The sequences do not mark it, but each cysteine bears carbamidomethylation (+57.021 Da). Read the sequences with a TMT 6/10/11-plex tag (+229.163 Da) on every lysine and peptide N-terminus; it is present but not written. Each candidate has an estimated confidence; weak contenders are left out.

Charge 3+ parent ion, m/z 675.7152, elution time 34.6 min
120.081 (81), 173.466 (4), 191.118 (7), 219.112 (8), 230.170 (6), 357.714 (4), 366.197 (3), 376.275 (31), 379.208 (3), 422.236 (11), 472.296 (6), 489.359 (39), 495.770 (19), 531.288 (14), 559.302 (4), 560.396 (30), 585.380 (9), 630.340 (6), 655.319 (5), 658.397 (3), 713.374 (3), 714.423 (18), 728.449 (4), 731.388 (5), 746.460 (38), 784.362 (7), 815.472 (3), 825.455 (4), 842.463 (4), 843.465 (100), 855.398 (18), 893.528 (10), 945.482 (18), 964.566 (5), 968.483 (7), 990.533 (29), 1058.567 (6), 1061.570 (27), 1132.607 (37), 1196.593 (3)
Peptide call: IELEEFAAFAN(+0.98)ALK
Confidence: confident
Modifications: deamidation on N11
Molecular formula: C89[13C]8H151N17[15N]2O27
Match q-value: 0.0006
Source protein: 1,3-beta-glucanosyltransferase (CTHT_0035460, G0S6S8)
Species: Chaetomium thermophilum
Residues the ladder does not order: I1-E2, A10-N11
Interpreted peaks:
- 120.081: imm(F)
- 191.118: int. FA-CO
- 219.112: int. FA
- 230.170: intact tag
- 376.275: y(1)
- 472.296: b(2)
- 489.359: y(2)
- 560.396: y(3)
- 585.380: b(3)
- 658.397: y(4)-NH3
- 714.423: b(4)
- 746.460: y(5)
- 815.472: a(5)
- 825.455: b(5)-H2O
- 843.465: b(5)
- 893.528: y(6)
- 964.566: y(7)
- 990.533: b(6)
- 1061.570: b(7)
- 1132.607: b(8)

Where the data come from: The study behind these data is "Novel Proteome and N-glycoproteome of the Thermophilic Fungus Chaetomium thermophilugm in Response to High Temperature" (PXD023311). The sample comes from Thermochaetoides thermophila. Sample details: strain: CGMCC 3.17990; material: mycelium; medium: CCM medium; time: 3 days growth; temperature: 30, 50 and 55 °C mixed in one TMT set; fraction: 16. Proteins were proteolysed with trypsin. The instrument in this experiment was Q Exactive Plus; ions were fragmented by HCD.